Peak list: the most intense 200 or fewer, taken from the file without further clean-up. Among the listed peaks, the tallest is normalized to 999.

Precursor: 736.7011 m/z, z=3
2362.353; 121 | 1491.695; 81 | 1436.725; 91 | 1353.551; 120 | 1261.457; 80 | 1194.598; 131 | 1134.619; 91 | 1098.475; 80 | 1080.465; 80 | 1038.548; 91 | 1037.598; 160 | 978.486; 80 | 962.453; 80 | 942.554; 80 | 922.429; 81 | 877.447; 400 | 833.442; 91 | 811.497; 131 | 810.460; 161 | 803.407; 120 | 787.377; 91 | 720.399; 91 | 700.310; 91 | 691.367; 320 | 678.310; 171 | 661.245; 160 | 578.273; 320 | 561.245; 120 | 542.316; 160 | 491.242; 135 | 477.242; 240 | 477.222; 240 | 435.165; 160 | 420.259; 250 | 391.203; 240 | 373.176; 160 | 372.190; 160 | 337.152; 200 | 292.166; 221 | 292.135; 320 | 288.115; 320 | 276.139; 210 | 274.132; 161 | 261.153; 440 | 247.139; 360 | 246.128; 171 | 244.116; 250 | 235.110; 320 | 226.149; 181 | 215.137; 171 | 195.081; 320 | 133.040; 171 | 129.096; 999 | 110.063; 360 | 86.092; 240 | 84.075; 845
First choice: KYKPHGVC[Carbamidomethyl]LM[Oxidation]TGEITSENK (90%)
Modified residues: carbamidomethylation on C8 and oxidation on M10 | Elemental formula: C94H154N26O31S2 | Precursor error: +4.5 ppm | Intensity explained: 23% | Cleavages seen: 8 of 18 | Taxon: Bacillus subtilis | Precursor neutral mass: 2207.081 Da | Order taken from the database: K1-Y2, P4-V7, C8-M10, T11-E13, S16-E17, N18-K19
What each peak is:
261.15	y2+
578.27	y5+
691.37	y6+
420.26	b3+
477.22	y4+
477.24	b8-NH3++
292.17	b2+
810.46	b7+
372.19	y3-H2O+
373.18	y3-NH3+
561.25	y5-NH3+
978.49	y9+

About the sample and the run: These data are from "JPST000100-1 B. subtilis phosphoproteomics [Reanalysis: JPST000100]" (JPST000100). Organism(s): Bacillus subtilis. Sample details: extract: phosphopeptide enrichment. The digest was prepared with trypsin. Note that the instrument was TripleTOF 5600.